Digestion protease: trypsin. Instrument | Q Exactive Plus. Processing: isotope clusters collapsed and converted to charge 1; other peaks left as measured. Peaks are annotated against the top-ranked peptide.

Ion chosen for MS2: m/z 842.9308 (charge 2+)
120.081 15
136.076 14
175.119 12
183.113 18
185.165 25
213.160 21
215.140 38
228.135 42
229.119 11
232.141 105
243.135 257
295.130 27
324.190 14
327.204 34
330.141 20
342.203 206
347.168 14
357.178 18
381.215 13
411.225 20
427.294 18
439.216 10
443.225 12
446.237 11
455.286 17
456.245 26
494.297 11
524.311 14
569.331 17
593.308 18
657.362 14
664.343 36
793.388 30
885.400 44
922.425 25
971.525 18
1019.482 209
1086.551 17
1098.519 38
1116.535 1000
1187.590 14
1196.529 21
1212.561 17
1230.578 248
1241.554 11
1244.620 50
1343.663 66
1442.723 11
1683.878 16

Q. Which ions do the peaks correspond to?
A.
ion	m/z
y1 +R	175.119
y2 +G	232.141
y3 +D	347.168
y4 +V	446.237
y5 +F	593.308
y6 +A	664.343
y7 +E	793.388
y8 +E	922.425
y9 +P	1019.482
y10 +P	1116.535
y11 +N	1230.578
y12 +I	1343.663
y13 +V	1442.723
b2 +LE	243.135
b3 +V	342.203
b4 +I	455.286
b5 +N	569.331
y3-NH3	330.141
y10-H2O	1098.519
y11-H2O	1212.561
b3-H2O	324.190
a2	215.140
a4	427.294
internal VI-CO	185.165
internal VI	213.160
internal IN	228.135
internal EV	229.119
internal VIN	327.204
internal EVIN	456.245
imm. F	120.081

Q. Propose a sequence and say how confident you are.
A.
1. LEVINPPEEAFVDGR (99%)

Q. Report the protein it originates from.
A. Pyrimidine/purine nucleotide 5'-monophosphate nucleosidase (DN595_06610, A0AB37VL93), residues 74 to 88 (not unique: other genes encoding it, 6).

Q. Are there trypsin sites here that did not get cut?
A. No site was missed.

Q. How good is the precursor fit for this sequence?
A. The computed m/z is 842.9307; the error is therefore +0.1 ppm.

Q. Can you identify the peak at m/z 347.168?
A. At m/z 347.168: y3, corresponding to the last 3 residues (DGR), charge 1+.